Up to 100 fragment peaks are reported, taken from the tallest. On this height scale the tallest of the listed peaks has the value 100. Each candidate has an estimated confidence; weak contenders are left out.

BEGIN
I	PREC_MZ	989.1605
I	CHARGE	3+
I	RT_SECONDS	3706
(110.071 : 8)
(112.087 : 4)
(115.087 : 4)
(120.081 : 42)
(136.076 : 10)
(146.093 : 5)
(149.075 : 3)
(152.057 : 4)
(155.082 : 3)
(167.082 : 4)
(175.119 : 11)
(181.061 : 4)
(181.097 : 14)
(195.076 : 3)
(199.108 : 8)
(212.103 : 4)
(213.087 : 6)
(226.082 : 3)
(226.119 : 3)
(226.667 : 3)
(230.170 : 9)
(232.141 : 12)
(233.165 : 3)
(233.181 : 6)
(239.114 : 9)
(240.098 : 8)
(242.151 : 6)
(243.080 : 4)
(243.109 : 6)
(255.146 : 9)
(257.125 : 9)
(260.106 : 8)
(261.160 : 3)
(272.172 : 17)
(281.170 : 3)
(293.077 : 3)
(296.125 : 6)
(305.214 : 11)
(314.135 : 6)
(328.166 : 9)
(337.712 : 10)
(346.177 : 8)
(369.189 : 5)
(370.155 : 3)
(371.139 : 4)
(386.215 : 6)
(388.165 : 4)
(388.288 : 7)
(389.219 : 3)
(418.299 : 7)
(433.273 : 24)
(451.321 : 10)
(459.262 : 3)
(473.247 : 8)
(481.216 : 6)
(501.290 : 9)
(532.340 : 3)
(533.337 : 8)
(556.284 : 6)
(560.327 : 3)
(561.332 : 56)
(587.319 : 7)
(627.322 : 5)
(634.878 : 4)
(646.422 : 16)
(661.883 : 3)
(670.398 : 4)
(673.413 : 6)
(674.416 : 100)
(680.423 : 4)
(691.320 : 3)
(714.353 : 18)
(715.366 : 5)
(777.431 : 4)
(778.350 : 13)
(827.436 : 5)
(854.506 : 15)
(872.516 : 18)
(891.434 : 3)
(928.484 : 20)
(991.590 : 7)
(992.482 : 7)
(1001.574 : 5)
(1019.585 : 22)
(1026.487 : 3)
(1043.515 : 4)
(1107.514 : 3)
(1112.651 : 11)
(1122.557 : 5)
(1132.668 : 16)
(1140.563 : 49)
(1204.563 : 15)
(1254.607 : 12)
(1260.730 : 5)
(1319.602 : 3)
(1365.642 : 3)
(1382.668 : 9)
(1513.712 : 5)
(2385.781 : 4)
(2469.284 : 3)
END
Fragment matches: {"y1 +R": 175.119, "y2 +P": 272.172, "y3 +N": 386.215, "y4 +S": 473.247, "y6 +AM[Oxidation]": 691.320, "y7 +S": 778.350, "y8 +L": 891.434, "y9 +T": 992.482, "y10 +D": 1107.514, "y11 +P": 1204.563, "b1 +[TMTpro]-Q": 433.273, "b2 +Q": 561.332, "b3 +L": 674.416, "b5 +PT": 872.516, "b6 +F": 1019.585, "b7 +L": 1132.668, "b8 +Q": 1260.730, "y2-NH3": 255.146, "y3-NH3": 369.189, "y5-CH4SO": 556.284, "y6-CH4SO": 627.322, "y7-CH4SO": 714.353, "y8-CH4SO": 827.436, "y9-CH4SO": 928.484, "y10-CH4SO": 1043.515, "y11-CH4SO": 1140.563, "y12-CH4SO": 1254.607, "y13-CH4SO": 1382.668, "y14-CH4SO": 1513.712, "b5-H2O": 854.506, "b6-H2O": 1001.574, "a2": 533.337, "a3": 646.422, "a6": 991.590, "int(PT-H2O)": 181.097, "int(PT)": 199.108, "int(NP)": 212.103, "int(PD)": 213.087, "int(FL-CO)": 233.165, "int(QL)": 242.151, "int(QN)": 243.109, "int(QQ)": 257.125, "int(QM)": 260.106, "int(FL)": 261.160, "int(PDT-H2O)": 296.125, "int(PDT)": 314.135, "int(PTF-H2O)": 328.166, "int(PTF)": 346.177, "int(QQM)": 388.165, "int(FLQ)": 389.219, "int(LPTF)": 459.262, "int(PTFLQ)": 587.319, "imm. R-NH3": 112.087, "imm. F": 120.081, "cleaved tag": 305.214}
Likeliest peptide: [TMTpro]-QQLPTFLQQMQNPDTLSAM[Oxidation]SNPR
Probability correct: 99%
Modifications: a TMTpro tag on the N-terminus and oxidation on M19; Error: -5.4 ppm; Intensity explained: 75%; Backbone bonds with an ion: 17 of 22; Protein: Ubiquilin-1 (UBQLN1, Q9UMX0); Location: 436-458; Neutral mass: 2964.460 Da

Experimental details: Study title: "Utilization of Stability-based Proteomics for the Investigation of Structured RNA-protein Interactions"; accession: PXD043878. Taxon: Homo sapiens. Recorded for this sample: strain: LNCaP; material: nuclear lysate. Protein cleavage by trypsin. The measurements used Orbitrap Exploris 480 as the mass spectrometer and HCD for fragmentation.